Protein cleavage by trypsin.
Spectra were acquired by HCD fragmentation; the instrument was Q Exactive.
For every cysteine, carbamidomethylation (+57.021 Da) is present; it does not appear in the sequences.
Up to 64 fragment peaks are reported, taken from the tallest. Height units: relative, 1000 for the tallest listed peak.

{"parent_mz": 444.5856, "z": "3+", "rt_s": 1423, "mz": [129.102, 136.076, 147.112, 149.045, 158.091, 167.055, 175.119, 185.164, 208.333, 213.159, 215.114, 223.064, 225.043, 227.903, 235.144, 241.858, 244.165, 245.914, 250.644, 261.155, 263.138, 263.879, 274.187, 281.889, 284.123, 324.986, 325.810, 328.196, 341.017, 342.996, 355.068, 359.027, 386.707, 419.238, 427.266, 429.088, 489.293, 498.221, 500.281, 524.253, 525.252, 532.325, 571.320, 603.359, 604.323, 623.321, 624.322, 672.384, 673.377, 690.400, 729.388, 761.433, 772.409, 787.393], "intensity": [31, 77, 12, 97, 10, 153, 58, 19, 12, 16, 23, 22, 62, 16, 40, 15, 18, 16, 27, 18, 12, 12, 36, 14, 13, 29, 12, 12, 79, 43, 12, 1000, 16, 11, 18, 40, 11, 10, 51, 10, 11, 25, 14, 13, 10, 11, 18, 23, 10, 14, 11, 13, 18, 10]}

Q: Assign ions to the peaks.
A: y1 = 175.119; y2 = 274.187; y4 = 500.281; y4²⁺ = 250.644; y5 = 571.320; y7 = 729.388; b3 = 419.238; b4 = 532.325; b5 = 603.359; b7 = 761.433; y1-NH3 = 158.091; b6-H2O = 672.384; immonium Y = 136.076

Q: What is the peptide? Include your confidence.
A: RVYLASAAPEVR [99%]

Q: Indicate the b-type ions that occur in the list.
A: b3, b4, b5 and b7.

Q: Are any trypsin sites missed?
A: Number missed: 1, directly after R1.

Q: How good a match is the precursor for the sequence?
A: -0.6 ppm, based on a calculated m/z of 444.5859.

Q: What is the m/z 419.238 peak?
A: m/z 419.238, ion b3, the first 3 residues (RVY), charge 1+.